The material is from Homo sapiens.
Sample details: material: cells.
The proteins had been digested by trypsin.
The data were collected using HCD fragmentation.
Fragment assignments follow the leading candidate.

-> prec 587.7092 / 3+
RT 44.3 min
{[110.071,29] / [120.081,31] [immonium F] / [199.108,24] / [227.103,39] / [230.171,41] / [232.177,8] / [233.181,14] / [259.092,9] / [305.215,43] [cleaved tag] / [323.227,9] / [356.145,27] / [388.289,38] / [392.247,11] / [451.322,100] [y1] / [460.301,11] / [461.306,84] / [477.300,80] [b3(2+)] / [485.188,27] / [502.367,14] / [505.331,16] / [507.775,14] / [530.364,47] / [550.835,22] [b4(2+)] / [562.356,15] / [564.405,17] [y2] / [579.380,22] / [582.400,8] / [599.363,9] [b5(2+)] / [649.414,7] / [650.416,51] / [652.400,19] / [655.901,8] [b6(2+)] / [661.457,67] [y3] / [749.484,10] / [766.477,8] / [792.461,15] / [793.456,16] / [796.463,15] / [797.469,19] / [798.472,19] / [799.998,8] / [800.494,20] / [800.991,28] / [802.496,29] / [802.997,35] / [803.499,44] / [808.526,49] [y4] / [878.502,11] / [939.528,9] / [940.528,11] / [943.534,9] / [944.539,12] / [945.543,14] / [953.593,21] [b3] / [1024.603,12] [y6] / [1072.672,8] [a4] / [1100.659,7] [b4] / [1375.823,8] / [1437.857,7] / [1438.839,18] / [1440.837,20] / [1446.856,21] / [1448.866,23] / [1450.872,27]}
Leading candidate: [+304.2071]-K[+304.2071]TDFPIK[+304.2071] (0.99)
Error: +2.3 ppm
Matched intensity: 31%
Bond coverage: 5 of 6
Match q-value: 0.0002
Source protein: Protein numb homolog (NUMB, P49757)
Location: 308-314
Taxon: Homo sapiens